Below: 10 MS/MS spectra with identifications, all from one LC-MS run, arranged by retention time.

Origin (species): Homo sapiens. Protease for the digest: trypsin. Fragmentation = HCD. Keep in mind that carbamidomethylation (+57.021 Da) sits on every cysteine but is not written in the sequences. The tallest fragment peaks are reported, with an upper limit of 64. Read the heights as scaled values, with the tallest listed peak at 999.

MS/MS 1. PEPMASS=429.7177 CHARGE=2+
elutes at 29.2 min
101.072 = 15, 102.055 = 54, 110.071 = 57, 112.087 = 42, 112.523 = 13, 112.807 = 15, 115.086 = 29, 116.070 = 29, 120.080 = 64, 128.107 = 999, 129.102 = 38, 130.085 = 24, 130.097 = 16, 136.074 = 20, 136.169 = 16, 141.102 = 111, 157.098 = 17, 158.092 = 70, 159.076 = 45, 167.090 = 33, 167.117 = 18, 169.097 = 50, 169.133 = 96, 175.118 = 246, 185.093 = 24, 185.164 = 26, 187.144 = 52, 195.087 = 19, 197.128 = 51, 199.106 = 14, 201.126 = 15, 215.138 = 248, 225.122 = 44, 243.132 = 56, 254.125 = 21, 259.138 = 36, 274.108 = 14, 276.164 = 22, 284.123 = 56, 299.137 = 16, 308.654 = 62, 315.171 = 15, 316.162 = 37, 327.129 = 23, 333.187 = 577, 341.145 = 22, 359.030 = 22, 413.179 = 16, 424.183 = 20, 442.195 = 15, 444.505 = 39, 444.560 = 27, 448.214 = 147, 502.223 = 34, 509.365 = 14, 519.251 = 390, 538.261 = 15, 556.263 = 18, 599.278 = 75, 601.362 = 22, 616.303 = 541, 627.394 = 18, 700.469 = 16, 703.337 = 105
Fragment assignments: 175.118 is y1 | 276.164 is y2 | 333.187 is y3 | 448.214 is y4 | 519.251 is y5 | 616.303 is y6 | 308.654 is y6++ | 703.337 is y7 | 243.132 is b2 | 158.092 is y1-NH3 | 259.138 is y2-NH3 | 316.162 is y3-NH3 | 502.223 is y5-NH3 | 599.278 is y6-NH3 | 225.122 is b2-H2O | 128.107 is a1 | 215.138 is a2 | 141.102 is int(PA-CO) | 157.098 is int(SP-CO) | 159.076 is int(GT) | 169.097 is int(PA) | 185.093 is int(SP) | 284.123 is int(PAD) | 341.145 is int(PADG) | 442.195 is int(PADGT) | 112.087 is R-NH3 immonium
Plausible peptides:
  [Acetyl]-LSPADGTR: 0.99
Calculated monoisotopic mass: 857.4243 Da
Mass error: -4.0 ppm
Matched intensity: 80%
From protein: Collagen alpha-1(XII) chain (COL12A1, Q99715)
Position in protein: 2237-2244
Observed mass: 857.421 Da

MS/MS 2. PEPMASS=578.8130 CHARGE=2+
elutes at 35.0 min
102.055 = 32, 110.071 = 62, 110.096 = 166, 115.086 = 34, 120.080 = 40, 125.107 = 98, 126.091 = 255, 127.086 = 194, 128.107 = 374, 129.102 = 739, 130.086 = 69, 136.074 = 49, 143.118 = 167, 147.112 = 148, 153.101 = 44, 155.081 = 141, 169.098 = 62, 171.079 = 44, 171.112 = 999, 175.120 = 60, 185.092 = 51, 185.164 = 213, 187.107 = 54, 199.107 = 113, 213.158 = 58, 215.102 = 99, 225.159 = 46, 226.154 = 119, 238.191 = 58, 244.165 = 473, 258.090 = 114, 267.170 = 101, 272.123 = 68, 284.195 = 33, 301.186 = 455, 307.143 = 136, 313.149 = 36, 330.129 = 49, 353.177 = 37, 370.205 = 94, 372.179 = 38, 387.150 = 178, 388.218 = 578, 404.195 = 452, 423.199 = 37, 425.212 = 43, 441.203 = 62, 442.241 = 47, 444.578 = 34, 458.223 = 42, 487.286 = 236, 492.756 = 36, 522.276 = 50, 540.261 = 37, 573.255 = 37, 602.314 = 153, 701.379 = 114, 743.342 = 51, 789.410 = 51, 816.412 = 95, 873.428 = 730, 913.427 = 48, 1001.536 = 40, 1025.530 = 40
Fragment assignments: 147.112 is y1 | 244.165 is y2 | 301.186 is y3 | 388.218 is y4 | 487.286 is y5 | 602.314 is y6 | 701.379 is y7 | 816.412 is y8 | 873.428 is y9 | 284.195 is b2 | 129.102 is y1-H2O | 130.086 is y1-NH3 | 226.154 is y2-H2O | 370.205 is y4-H2O | 492.756 is y10-NH3++ | 267.170 is b2-NH3 | 128.107 is a1 | 272.123 is int(GDV) | 330.129 is int(DVD) | 387.150 is int(GDVD)
Plausible peptides:
  [Acetyl]-LKGDVDVSGPK: 0.98
Calculated monoisotopic mass: 1155.6136 Da
Mass error: -1.8 ppm
Matched intensity: 51%
From protein: Neuroblast differentiation-associated protein AHNAK (AHNAK, Q09666)
Position in protein: 3307-3317
Observed mass: 1155.611 Da

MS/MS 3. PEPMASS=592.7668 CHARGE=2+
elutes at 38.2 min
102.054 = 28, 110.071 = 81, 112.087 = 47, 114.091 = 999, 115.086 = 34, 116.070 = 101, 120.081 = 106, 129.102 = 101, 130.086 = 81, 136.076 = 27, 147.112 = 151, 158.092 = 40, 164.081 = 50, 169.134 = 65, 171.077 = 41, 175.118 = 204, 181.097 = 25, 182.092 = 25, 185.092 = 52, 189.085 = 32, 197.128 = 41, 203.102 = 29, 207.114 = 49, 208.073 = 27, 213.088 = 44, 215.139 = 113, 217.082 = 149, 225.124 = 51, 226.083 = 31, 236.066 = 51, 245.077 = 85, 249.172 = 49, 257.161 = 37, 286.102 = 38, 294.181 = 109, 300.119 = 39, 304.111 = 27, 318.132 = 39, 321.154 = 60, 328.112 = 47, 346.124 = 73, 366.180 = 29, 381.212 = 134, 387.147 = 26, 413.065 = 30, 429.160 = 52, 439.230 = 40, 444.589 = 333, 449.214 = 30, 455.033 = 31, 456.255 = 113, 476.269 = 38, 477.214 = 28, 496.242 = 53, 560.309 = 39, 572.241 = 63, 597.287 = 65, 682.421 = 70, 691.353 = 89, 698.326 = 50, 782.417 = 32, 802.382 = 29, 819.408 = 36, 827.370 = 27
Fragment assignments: 147.112 is y1 | 294.181 is y2 | 381.212 is y3 | 496.242 is y4 | 597.287 is y5 | 698.326 is y6 | 827.370 is y7 | 129.102 is y1-H2O | 130.086 is y1-NH3 | 225.124 is b2-H2O | 114.091 is a1 | 215.139 is a2 | 286.102 is int(TDS-H2O) | 304.111 is int(TDS) | 328.112 is int(TDE-H2O) | 346.124 is int(TDE) | 102.054 is E immonium | 120.081 is F immonium
Plausible peptides:
  [Acetyl]-VTDETTDSFK: 0.99
Calculated monoisotopic mass: 1183.5245 Da
Mass error: -4.6 ppm
Matched intensity: 46%
From protein: Collagen alpha-1(XII) chain (COL12A1, Q99715)
Position in protein: 731-740
Observed mass: 1183.519 Da

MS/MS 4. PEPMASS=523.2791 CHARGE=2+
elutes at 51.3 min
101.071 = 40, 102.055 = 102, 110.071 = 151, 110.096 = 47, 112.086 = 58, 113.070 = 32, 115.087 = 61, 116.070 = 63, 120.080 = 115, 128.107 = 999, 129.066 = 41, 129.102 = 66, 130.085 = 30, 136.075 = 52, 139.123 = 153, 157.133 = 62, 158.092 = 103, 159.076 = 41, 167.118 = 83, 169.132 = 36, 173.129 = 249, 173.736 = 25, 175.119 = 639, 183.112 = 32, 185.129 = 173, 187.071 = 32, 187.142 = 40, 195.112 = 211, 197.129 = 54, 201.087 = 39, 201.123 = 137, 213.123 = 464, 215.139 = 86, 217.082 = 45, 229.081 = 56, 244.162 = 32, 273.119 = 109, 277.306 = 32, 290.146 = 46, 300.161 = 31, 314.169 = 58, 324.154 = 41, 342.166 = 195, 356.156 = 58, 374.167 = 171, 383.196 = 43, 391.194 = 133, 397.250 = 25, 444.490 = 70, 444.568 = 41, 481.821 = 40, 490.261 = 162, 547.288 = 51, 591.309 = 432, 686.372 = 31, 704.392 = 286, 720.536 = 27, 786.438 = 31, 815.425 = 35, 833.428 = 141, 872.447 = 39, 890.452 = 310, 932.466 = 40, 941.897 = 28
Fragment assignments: 175.119 is y1 | 290.146 is y2 | 391.194 is y3 | 490.261 is y4 | 591.309 is y5 | 704.392 is y6 | 833.428 is y7 | 890.452 is y8 | 213.123 is b2 | 342.166 is b3 | 158.092 is y1-NH3 | 273.119 is y2-NH3 | 374.167 is y3-NH3 | 815.425 is y7-H2O | 872.447 is y8-H2O | 195.112 is b2-H2O | 324.154 is b3-H2O | 128.107 is a1 | 185.129 is a2 | 314.169 is a3 | 159.076 is int(GE-CO) | 173.129 is int(TV-CO) | 183.112 is int(TV-H2O) | 187.071 is int(GE) | 197.129 is int(LT-H2O) | 201.123 is int(TV) | 215.139 is int(LT) | 217.082 is int(TD) | 102.055 is E immonium | 112.086 is R-NH3 immonium
Plausible peptides:
  [Acetyl]-LGELTVTDR: 0.99
Calculated monoisotopic mass: 1044.5451 Da
Mass error: -1.4 ppm
Matched intensity: 76%
From protein: Tenascin-X (TNXB, P22105)
Position in protein: 1065-1073
Observed mass: 1044.544 Da

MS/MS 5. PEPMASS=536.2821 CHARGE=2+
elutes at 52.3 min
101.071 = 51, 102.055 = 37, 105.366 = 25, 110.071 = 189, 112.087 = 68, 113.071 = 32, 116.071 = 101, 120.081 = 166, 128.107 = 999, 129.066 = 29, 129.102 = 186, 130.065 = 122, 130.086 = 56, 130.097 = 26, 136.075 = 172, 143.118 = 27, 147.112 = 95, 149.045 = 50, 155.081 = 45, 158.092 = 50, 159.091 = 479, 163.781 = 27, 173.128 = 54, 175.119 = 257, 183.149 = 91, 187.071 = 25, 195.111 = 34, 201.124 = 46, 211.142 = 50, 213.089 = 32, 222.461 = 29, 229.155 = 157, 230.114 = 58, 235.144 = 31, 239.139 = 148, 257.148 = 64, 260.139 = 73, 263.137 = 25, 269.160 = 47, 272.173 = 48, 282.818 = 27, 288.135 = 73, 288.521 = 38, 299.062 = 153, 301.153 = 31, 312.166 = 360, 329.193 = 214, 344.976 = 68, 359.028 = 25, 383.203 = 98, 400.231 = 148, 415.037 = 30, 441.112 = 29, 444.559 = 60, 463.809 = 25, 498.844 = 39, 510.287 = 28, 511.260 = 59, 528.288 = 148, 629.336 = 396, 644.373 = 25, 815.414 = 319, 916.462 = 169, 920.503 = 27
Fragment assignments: 175.119 is y1 | 329.193 is y3 | 400.231 is y4 | 528.288 is y5 | 629.336 is y6 | 815.414 is y7 | 916.462 is y8 | 257.148 is b2 | 158.092 is y1-NH3 | 312.166 is y3-NH3 | 383.203 is y4-NH3 | 511.260 is y5-NH3 | 239.139 is b2-H2O | 128.107 is a1 | 229.155 is a2 | 155.081 is int(PG) | 230.114 is int(TQ) | 260.139 is int(TW-CO) | 288.135 is int(TW) | 301.153 is int(TQA) | 101.071 is Q immonium | 112.087 is R-NH3 immonium | 159.091 is W immonium
Plausible peptides:
  [Acetyl]-ITWTQAPGR: 0.99
Calculated monoisotopic mass: 1070.5509 Da
Mass error: -1.2 ppm
Matched intensity: 65%
From protein: Collagen alpha-1(XII) chain (COL12A1, Q99715)
Position in protein: 741-749
Observed mass: 1070.550 Da

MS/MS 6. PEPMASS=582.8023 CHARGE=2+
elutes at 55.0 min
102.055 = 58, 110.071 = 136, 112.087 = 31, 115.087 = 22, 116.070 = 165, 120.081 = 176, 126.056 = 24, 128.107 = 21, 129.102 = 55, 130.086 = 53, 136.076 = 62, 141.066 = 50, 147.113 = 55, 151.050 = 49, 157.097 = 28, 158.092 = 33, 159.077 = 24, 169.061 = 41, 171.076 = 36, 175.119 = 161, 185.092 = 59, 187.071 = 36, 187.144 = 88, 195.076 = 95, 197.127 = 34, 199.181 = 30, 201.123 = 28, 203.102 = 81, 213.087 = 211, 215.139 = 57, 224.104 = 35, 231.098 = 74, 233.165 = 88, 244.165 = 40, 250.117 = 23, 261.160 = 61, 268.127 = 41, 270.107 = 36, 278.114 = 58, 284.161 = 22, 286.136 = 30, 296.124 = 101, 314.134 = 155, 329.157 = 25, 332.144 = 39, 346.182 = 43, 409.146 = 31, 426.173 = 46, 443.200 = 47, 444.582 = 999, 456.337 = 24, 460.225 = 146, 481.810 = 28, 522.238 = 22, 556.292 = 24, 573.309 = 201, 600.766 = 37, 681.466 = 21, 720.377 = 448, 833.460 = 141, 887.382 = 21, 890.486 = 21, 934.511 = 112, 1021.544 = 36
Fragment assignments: 175.119 is y1 | 346.182 is y3 | 460.225 is y4 | 573.309 is y5 | 720.377 is y6 | 833.460 is y7 | 934.511 is y8 | 1021.544 is y9 | 231.098 is b2 | 332.144 is b3 | 158.092 is y1-NH3 | 329.157 is y3-NH3 | 443.200 is y4-NH3 | 213.087 is b2-H2O | 314.134 is b3-H2O | 116.070 is a1 | 203.102 is a2 | 187.144 is int(TI-CO) | 197.127 is int(TI-H2O) | 215.139 is int(TI) | 233.165 is int(IF-CO) | 261.160 is int(IF) | 112.087 is R-NH3 immonium | 120.081 is F immonium
Plausible peptides:
  [Acetyl]-TSTIFLNGNR: 0.99
Calculated monoisotopic mass: 1163.5935 Da
Mass error: -3.0 ppm
Matched intensity: 50%
From protein: Tenascin-X (TNXB, P22105)
Position in protein: 4043-4052
Observed mass: 1163.590 Da

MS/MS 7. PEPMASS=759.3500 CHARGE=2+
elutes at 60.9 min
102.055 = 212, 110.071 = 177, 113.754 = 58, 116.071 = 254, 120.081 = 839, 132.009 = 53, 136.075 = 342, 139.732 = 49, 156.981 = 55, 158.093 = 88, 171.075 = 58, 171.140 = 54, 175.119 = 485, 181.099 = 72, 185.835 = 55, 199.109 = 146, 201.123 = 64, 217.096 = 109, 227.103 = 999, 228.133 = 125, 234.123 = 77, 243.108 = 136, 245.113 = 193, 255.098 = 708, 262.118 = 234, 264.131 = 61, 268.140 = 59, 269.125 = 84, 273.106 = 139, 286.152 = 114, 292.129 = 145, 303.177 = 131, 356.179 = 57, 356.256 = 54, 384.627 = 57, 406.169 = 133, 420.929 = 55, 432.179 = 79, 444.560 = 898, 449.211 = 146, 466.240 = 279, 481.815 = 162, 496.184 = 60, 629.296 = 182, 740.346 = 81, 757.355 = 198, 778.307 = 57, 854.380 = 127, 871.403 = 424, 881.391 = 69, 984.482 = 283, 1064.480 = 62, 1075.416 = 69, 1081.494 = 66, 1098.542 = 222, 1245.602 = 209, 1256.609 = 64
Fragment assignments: 175.119 is y1 | 303.177 is y2 | 466.240 is y3 | 629.296 is y4 | 757.355 is y5 | 871.403 is y6 | 984.482 is y7 | 1098.542 is y8 | 1245.602 is y9 | 273.106 is b2 | 158.093 is y1-NH3 | 286.152 is y2-NH3 | 449.211 is y3-NH3 | 740.346 is y5-NH3 | 854.380 is y6-NH3 | 1081.494 is y8-NH3 | 255.098 is b2-H2O | 116.071 is a1 | 245.113 is a2 | 228.133 is int(NL) | 234.123 is int(FN-CO) | 243.108 is int(NQ) | 262.118 is int(FN) | 264.131 is int(QY-CO) | 292.129 is int(QY) | 406.169 is int(NQY) | 102.055 is E immonium | 120.081 is F immonium | 136.075 is Y immonium
Plausible peptides:
  [Acetyl]-TEFNLNQYYQR: 0.99
Calculated monoisotopic mass: 1516.6947 Da
Mass error: -6.1 ppm
Matched intensity: 63%
From protein: Collagen alpha-1(XII) chain (COL12A1, Q99715)
Position in protein: 190-200
Observed mass: 1516.685 Da

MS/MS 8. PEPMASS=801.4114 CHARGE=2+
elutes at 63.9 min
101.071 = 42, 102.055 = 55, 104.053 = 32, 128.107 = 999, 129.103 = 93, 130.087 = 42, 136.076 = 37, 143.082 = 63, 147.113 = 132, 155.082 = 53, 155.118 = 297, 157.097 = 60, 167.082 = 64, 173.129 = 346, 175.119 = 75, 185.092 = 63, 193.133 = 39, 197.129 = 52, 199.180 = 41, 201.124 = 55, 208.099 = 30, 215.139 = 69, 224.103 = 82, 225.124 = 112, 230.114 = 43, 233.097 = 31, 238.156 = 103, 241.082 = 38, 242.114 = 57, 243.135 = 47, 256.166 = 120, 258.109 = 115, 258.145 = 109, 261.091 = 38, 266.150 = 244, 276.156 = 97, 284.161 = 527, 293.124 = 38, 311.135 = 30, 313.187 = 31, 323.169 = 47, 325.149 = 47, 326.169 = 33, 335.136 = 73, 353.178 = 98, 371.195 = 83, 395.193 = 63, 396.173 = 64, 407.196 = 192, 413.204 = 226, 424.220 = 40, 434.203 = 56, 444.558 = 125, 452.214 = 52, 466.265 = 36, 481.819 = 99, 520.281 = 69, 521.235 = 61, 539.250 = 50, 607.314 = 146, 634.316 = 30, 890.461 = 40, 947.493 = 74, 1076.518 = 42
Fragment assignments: 147.113 is y1 | 276.156 is y2 | 407.196 is y3 | 520.281 is y4 | 607.314 is y5 | 890.461 is y8 | 947.493 is y9 | 284.161 is b2 | 413.204 is b3 | 129.103 is y1-H2O | 130.087 is y1-NH3 | 258.145 is y2-H2O | 266.150 is b2-H2O | 395.193 is b3-H2O | 396.173 is b3-NH3 | 128.107 is a1 | 256.166 is a2 | 155.082 is int(GP) | 157.097 is int(PS-CO) | 167.082 is int(PS-H2O) | 173.129 is int(SI-CO) | 185.092 is int(PS) | 201.124 is int(SI) | 215.139 is int(EI-CO) | 224.103 is int(GPS-H2O) | 225.124 is int(EI-H2O) | 230.114 is int(QE-CO) | 233.097 is int(ME-CO) | 242.114 is int(GPS) | 243.135 is int(EI) | 258.109 is int(QE) | 261.091 is int(ME) | 371.195 is int(QEI) | 101.071 is Q immonium | 102.055 is E immonium | 104.053 is M immonium
Plausible peptides:
  [Acetyl]-LQEIEGPSVSIMEK: 0.90
Calculated monoisotopic mass: 1600.8018 Da
Mass error: +4.0 ppm
Matched intensity: 73%
From protein: Collagen alpha-1(XIV) chain (COL14A1, Q05707)
Position in protein: 991-1004
Observed mass: 1600.808 Da

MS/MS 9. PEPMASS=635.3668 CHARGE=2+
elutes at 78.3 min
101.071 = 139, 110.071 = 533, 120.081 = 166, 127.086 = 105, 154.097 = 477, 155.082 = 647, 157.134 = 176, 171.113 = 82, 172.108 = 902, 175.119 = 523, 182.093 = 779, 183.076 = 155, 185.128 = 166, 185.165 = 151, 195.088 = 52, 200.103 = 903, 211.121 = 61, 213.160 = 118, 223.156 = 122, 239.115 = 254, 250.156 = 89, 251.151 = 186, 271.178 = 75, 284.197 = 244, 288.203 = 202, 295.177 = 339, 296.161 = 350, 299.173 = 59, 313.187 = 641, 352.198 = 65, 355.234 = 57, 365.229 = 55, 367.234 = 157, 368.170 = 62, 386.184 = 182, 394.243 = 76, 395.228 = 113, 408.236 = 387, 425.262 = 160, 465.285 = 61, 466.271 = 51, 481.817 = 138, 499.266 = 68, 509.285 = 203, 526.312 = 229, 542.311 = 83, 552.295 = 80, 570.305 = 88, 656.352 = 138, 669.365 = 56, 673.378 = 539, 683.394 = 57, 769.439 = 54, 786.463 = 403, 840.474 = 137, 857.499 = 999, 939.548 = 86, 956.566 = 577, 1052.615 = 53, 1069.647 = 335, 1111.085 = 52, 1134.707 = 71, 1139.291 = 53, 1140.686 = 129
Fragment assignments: 175.119 is y1 | 288.203 is y2 | 425.262 is y3 | 526.312 is y4 | 673.378 is y5 | 786.463 is y6 | 857.499 is y7 | 956.566 is y8 | 1069.647 is y9 | 1140.686 is y10 | 200.103 is b2 | 313.187 is b3 | 271.178 is y2-NH3 | 408.236 is y3-NH3 | 509.285 is y4-NH3 | 656.352 is y5-NH3 | 769.439 is y6-NH3 | 840.474 is y7-NH3 | 939.548 is y8-NH3 | 182.093 is b2-H2O | 183.076 is b2-NH3 | 295.177 is b3-H2O | 296.161 is b3-NH3 | 394.243 is b4-H2O | 395.228 is b4-NH3 | 465.285 is b5-H2O | 101.071 is a1 | 172.108 is a2 | 157.134 is int(AL-CO) | 171.113 is int(VA) | 185.128 is int(AL) | 185.165 is int(LV-CO) | 211.121 is int(TH-CO) | 213.160 is int(LV) | 223.156 is int(HL-CO) | 239.115 is int(TH) | 251.151 is int(HL) | 284.197 is int(ALV) | 352.198 is int(THL) | 355.234 is int(ALVA) | 368.170 is int(FTH-H2O) | 386.184 is int(FTH) | 499.266 is int(IFTH) | 110.071 is H immonium | 120.081 is F immonium
Plausible peptides:
  QALVAIFTHLR at M+1: 0.90
Calculated monoisotopic mass: 1267.7401 Da
Matched intensity: 84%
From protein: Cytoplasmic dynein 1 heavy chain 1 (DYNC1H1, Q14204)
Position in protein: 355-365
Observed mass: 1268.719 Da (M+1 peak)

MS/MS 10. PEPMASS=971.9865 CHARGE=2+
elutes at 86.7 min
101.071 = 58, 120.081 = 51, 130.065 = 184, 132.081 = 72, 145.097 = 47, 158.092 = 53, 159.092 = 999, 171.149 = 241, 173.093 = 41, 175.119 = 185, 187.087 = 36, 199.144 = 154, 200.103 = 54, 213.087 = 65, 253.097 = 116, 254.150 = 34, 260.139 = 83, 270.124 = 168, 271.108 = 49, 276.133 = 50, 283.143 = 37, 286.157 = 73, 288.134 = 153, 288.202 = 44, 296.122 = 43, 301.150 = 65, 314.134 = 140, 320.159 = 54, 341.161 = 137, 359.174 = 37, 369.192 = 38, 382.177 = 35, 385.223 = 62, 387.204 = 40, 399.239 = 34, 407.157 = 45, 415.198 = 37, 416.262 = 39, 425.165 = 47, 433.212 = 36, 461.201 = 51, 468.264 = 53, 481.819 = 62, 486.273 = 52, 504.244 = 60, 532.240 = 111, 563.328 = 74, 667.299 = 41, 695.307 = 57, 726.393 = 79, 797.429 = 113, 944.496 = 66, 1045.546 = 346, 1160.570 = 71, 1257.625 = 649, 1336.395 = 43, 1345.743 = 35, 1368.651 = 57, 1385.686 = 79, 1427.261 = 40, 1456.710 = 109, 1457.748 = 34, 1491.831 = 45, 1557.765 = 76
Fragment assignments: 175.119 is y1 | 288.202 is y2 | 416.262 is y3 | 563.328 is y4 | 726.393 is y5 | 797.429 is y6 | 944.496 is y7 | 1045.546 is y8 | 1160.570 is y9 | 1257.625 is y10 | 1385.686 is y11 | 1456.710 is y12 | 1557.765 is y13 | 199.144 is b2 | 385.223 is b3 | 486.273 is b4 | 158.092 is y1-NH3 | 399.239 is y3-NH3 | 1368.651 is y11-NH3 | 468.264 is b4-H2O | 171.149 is a2 | 145.097 is int(TA-CO) | 173.093 is int(TA) | 200.103 is int(AQ) | 213.087 is int(PD) | 260.139 is int(WT-CO) | 270.124 is int(WT-H2O) | 276.133 is int(FQ) | 286.157 is int(VW) | 288.134 is int(WT) | 296.122 is int(PDT-H2O) | 301.150 is int(TAQ) | 314.134 is int(PDT) | 320.159 is int(TFA) | 341.161 is int(WTA-H2O) | 359.174 is int(WTA) | 369.192 is int(VWT-H2O) | 382.177 is int(FAY) | 387.204 is int(VWT) | 461.201 is int(PDTF) | 532.240 is int(PDTFA) | 695.307 is int(PDTFAY) | 101.071 is Q immonium | 120.081 is F immonium | 159.092 is W immonium
Plausible peptides:
  VVWTAQPDTFAYFQLR at M+1: 0.90
Calculated monoisotopic mass: 1940.9785 Da
Matched intensity: 83%
From protein: Tenascin-X (TNXB, P22105)
Position in protein: 979-994
Observed mass: 1941.958 Da (M+1 peak)